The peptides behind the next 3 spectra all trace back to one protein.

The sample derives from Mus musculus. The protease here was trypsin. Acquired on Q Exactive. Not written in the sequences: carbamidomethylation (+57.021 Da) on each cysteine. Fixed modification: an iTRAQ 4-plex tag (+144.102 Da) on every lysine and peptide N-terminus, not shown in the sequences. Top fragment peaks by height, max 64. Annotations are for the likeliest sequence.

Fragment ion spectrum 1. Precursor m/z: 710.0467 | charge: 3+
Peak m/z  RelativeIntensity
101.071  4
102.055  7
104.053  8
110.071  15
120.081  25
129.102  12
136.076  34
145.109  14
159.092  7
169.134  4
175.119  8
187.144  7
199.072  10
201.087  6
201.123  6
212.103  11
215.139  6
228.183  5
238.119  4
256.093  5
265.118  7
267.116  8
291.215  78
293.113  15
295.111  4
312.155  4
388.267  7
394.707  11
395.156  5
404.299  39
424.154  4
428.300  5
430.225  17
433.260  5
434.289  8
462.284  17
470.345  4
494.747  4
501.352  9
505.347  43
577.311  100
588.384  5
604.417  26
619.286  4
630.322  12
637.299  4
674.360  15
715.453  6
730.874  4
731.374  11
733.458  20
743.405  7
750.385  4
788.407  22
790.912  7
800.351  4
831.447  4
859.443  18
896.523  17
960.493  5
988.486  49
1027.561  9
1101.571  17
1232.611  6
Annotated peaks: imm. E (102.06) | imm. M (104.05) | imm. F (120.08) | imm. Y (136.08) | whole tag (145.11) | int. TL-28 (187.14) | int. AE (201.09) | int. VT (201.12) | int. PN (212.10) | int. TL (215.14) | int. YE-28 (265.12) | int. MY-28 (267.12) | y1 (291.22) | int. YE (293.11) | int. MY (295.11) | y2 (404.30) | int. MYE (424.15) | a3 (434.29) | b3 (462.28) | y3 (505.35) | b4 (577.31) | y4 (604.42) | b5 (674.36) | y5-18 (715.45) | y5 (733.46) | b6 (788.41) | a7 (831.45) | b7 (859.44) | y6 (896.52) | a8 (960.49) | b8 (988.49) | y7 (1027.56) | b9 (1101.57) | b10 (1232.61)
Proposed peptide: FGIDPNAELMYEVTLK [firm]

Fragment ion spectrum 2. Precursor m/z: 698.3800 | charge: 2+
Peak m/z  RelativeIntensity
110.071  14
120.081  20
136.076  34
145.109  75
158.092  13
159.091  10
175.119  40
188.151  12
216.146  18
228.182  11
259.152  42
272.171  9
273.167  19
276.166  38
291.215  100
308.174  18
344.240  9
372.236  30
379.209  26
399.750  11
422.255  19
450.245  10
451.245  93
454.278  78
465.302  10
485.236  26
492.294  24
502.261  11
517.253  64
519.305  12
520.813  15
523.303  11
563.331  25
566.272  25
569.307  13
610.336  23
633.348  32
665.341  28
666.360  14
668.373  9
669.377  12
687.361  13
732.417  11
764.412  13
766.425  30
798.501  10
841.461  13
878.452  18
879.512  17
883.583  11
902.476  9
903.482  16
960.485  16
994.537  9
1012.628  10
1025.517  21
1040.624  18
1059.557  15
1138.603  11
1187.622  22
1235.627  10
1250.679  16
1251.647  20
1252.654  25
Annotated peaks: whole tag (145.11) | imm. W (159.09) | a1 (188.15) | b1 (216.15) | y1 (291.22) | y2 (422.26) | b3 (517.25) | y3 (523.30) | y4 (610.34) | b5 (687.36) | y6 (766.43) | y7 (879.51) | y8 (994.54)
Proposed peptide: AWDIGVSTMK [firm]

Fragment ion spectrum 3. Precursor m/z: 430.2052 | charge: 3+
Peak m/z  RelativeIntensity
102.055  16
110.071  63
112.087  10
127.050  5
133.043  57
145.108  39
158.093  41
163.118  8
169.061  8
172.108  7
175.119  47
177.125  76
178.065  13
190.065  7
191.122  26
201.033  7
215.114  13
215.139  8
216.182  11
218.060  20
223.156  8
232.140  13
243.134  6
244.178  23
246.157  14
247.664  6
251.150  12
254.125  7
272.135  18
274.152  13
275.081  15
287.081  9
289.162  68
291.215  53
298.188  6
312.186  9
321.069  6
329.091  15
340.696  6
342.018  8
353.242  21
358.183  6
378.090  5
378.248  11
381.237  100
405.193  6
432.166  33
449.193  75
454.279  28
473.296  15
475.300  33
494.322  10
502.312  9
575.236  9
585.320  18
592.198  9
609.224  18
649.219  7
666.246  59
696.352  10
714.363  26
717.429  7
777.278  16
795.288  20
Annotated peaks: imm. E (102.06) | imm. H (110.07) | imm. R-17 (112.09) | imm. C(cam) (133.04) | whole tag (145.11) | y1-17 (158.09) | y1 (175.12) | int. GC-28 (190.07) | b2^2 (191.12) | y2-17 (215.11) | int. LE-28 (215.14) | a1 (216.18) | int. GC (218.06) | int. HL-28 (223.16) | y2 (232.14) | int. LE (243.13) | b1 (244.18) | b3^2 (247.66) | int. HL (251.15) | y3-17 (272.14) | int. CGG (275.08) | y3 (289.16) | b4^2 (312.19) | int. CC (321.07) | b5^2 (340.70) | a2 (353.24) | int. GCC (378.09) | b2 (381.24) | y4-17 (432.17) | y4 (449.19) | b3 (494.32) | y5-17 (592.20) | y5 (609.22) | y6-17 (649.22) | y6 (666.25) | y7-18 (777.28) | y7 (795.29)
Proposed peptide: VHLEGCCGGR [firm]

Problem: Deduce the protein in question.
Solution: Peptidyl-prolyl cis-trans isomerase FKBP5 (Fkbp5, Q64378).

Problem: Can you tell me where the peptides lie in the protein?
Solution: AWDIGVSTMK (89-98), VHLEGCCGGR (170-179), FGIDPNAELMYEVTLK (233-248).

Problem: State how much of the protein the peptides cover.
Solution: covered=36; length=456 residues; coverage=8%